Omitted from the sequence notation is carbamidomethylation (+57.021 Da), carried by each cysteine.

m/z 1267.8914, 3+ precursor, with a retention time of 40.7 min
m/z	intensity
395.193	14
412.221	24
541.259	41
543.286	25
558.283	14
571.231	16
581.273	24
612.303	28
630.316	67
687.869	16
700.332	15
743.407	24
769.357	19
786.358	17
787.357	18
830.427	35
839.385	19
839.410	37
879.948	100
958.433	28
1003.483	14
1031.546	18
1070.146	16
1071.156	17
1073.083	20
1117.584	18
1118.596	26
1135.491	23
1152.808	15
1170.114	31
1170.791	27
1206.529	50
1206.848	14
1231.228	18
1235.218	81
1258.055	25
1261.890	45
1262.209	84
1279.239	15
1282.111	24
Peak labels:
m/z 543.286: y5
m/z 630.316: y6
m/z 743.407: y7
m/z 830.427: y8
m/z 1117.584: y11
m/z 687.869: y14(2+)
m/z 879.948: y18(2+)
m/z 1206.529: y23(2+)
m/z 412.221: b4
m/z 541.259: b5
m/z 612.303: b6
m/z 786.358: b8
m/z 958.433: b10
m/z 395.193: b4-17
m/z 839.385: b9-18
m/z 1235.218: p-98(3+)
m/z 1261.890: p-18(3+)
m/z 1262.209: p-17(3+)
Peptide: SPVQEASSATDTDTNS[Phospho]QEDPADTASVSSLSLSTGHTK
Est. probability: 0.35
Competing matches: SPVQEASS[Phospho]ATDTDTNSQEDPADTASVSSLSLSTGHTK (0.15); SPVQEASSATDT[Phospho]DTNSQEDPADTASVSSLSLSTGHTK (0.10); SPVQEASSATDTDT[Phospho]NSQEDPADTASVSSLSLSTGHTK (0.10)
Neutral mass: 3800.652 Da

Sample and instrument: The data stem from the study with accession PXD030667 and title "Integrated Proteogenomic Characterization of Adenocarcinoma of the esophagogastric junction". The sample originates from Homo sapiens. The digesting enzyme was trypsin. Instrument of acquisition: autoflex.